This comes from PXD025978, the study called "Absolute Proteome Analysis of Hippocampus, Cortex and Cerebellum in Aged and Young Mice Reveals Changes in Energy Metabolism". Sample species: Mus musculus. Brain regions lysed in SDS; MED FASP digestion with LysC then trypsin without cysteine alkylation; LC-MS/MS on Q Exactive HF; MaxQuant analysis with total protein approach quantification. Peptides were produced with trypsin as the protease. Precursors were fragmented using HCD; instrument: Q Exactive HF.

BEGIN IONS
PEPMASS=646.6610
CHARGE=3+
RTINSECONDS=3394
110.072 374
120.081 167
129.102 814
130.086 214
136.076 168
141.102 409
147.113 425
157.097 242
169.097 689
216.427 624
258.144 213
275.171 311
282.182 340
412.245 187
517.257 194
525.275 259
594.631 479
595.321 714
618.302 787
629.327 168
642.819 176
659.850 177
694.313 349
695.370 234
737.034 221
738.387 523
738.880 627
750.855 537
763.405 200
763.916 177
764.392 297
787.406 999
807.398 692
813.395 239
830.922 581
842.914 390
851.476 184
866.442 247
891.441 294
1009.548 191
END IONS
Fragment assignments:
- y_1+, 147.11
- y_6+, 764.39
- y_11++, 694.31
- y_12++, 750.86
- y_13++, 807.40
- y_14++, 842.91
- y_15++, 891.44
- y_15+++, 594.63
- b_2+, 157.10
- y_1-NH3+, 130.09
- a_2+, 129.10
- PAL internal, 282.18
- imm(H), 110.07
What it could be:
1. GVPALIENDQHMNCIRK (90%)
Precursor mass error: +0.0 ppm | Matched intensity: 36% | Cleavages seen: 7 of 16 | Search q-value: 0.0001 | Protein: Glycogen debranching enzyme (Agl, F8VPN4) | Position in protein: 270-286 | Protein's organism: Mus musculus | Precursor neutral mass: 1936.961 Da | Residues whose order the peaks leave open: G1-V2, E7-H11, M12-R16